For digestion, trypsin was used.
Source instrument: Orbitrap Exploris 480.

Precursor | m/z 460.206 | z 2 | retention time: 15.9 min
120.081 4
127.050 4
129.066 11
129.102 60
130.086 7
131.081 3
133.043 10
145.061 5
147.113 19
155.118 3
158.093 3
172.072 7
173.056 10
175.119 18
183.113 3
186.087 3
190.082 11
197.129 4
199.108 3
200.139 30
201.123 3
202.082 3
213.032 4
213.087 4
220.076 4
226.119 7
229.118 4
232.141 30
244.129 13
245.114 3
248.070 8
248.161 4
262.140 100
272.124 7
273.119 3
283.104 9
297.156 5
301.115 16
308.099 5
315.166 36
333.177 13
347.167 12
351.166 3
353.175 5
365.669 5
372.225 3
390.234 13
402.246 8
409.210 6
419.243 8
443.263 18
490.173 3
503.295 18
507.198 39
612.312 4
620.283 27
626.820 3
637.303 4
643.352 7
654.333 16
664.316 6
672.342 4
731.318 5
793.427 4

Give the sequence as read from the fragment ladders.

Converting the precursor at m/z 460.206 (2+) to neutral mass gives 918.397 Da.

y series, read from the C-terminus, beginning at water plus a proton (19.018):
y1 175.119: +156.101 = R
y2 232.141: +57.022 = G
y3 347.167: +115.026 = a mass that would fit D
y4 507.198: +160.031 = C(+57.02)
y5 620.283: +113.085 = L/I
Interval from the last y ion to the full peptide (MH+): 299.12 = unidentified residues

What the steps support is [299.12 Da]LC[Carbamidomethyl][115.026 Da]GR; they leave the rest open. I and L are not distinguished.

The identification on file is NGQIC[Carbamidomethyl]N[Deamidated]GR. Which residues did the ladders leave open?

NGQ weighs 299.123, for the gap of 299.12.
N[Deamidated] weighs 115.027, for the gap of 115.026.
The whole peptide comes to 918.398 Da, against 918.397 measured.

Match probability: 99%
What each peak is: 133.043 is imm. C(cam) | 158.093 is y(1)-NH3 | 172.072 is b(2) | 175.119 is y(1) | 232.141 is y(2) | 283.104 is b(3)-NH3 | 347.167 is y(3) | 490.173 is y(4)-NH3 | 507.198 is y(4) | 620.283 is y(5) | 731.318 is y(6)-NH3